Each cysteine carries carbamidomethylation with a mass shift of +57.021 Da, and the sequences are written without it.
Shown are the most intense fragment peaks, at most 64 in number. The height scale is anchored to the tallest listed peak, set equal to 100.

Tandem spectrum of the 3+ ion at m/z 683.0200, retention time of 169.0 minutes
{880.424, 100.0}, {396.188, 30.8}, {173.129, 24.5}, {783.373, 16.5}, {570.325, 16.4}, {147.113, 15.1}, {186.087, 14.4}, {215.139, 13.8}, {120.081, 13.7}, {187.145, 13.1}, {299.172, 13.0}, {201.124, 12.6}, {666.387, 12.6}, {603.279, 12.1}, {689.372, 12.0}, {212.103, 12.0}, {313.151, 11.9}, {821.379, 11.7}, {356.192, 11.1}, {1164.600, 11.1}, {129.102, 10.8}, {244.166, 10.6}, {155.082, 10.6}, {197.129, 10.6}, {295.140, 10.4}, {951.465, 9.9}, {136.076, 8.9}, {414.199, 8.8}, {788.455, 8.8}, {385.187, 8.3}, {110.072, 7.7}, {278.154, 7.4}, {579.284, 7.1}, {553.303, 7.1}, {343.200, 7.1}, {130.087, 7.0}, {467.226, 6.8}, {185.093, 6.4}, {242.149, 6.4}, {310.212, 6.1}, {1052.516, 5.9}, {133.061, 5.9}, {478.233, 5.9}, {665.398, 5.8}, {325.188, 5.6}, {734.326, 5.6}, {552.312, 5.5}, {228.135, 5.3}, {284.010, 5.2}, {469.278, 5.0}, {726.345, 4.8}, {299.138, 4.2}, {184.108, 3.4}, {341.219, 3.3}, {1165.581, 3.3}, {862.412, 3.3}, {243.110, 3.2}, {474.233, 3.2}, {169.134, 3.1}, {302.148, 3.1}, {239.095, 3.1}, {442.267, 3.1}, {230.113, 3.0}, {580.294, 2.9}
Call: ITLQNIPSQTAPGFTAEMK
P(correct): 90%
Intensity explained: 66%
Protein: Cytosolic carboxypeptidase 1 (AGTPBP1, Q9UPW5)
Order taken from the database: I1-T2, L3-N5, I6-Q9, A16-E17
Annotated peaks: {"880.424": "y8", "783.373": "y7", "570.325": "b5", "147.113": "y1", "215.139": "b2", "120.081": "immonium F", "187.145": "a2", "666.387": "b6-NH3", "603.279": "internal-PGFTAE", "212.103": "internal-QT-H2O", "313.151": "internal-PSQ", "356.192": "internal-LQN", "129.102": "y1-H2O", "155.082": "internal-PG", "197.129": "b2-H2O", "295.140": "internal-PSQ-H2O", "951.465": "y9", "414.199": "internal-PSQT", "278.154": "y2", "579.284": "y5", "553.303": "b5-NH3", "343.200": "internal-TLQ", "130.087": "y1-NH3", "467.226": "y9-H2O++", "185.093": "internal-PS", "242.149": "internal-LQ", "310.212": "b3-H2O", "1052.516": "y10", "478.233": "y4", "665.398": "b6-H2O", "325.188": "internal-NIP", "552.312": "b5-H2O", "228.135": "internal-NI", "469.278": "internal-LQNI", "726.345": "y6", "862.412": "y8-H2O", "243.110": "internal-QN", "474.233": "internal-PGFTA", "302.148": "internal-PGF", "230.113": "internal-QT"}

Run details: Sample from Homo sapiens. The sample: strain: HEK293T; material: cells; method: Q Exactive, data-dependent MS/MS. Enzyme: trypsin. Method used for fragmentation: HCD.